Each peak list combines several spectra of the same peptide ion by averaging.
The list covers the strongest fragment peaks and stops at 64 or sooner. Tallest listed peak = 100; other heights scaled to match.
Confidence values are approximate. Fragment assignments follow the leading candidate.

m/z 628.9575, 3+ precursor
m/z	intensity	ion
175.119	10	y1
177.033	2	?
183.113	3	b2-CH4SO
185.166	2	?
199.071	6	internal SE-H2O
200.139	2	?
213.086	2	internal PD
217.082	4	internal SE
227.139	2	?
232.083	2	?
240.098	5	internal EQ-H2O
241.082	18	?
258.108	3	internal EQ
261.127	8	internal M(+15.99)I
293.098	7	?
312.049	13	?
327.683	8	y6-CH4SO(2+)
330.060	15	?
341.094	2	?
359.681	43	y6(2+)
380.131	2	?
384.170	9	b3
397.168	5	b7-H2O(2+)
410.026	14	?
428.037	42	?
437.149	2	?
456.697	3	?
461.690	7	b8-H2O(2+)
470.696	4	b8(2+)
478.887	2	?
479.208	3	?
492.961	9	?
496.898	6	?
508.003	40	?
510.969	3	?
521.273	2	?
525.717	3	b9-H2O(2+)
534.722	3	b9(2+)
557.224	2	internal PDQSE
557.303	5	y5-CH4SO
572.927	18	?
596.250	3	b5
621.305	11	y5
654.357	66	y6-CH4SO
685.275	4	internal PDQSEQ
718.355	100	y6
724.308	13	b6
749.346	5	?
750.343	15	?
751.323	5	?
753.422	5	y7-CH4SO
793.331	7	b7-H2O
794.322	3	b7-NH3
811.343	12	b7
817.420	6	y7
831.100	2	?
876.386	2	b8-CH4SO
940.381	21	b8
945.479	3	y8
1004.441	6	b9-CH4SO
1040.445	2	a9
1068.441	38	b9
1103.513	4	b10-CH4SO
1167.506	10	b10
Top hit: M(+15.99)VHPDQSEQVPGM(+15.99)IER (99%)
Modified residues: oxidation on M1 and oxidation on M13
Chemical formula: C77H125N23O28S2
Share of listed intensity explained: 65%
Source protein: Small ribosomal subunit protein bS6 (rpsF, P02358)
Protein positions: 9-24
Taxon: Escherichia coli

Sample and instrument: The specimen is from Escherichia coli. The fragments were produced by HCD.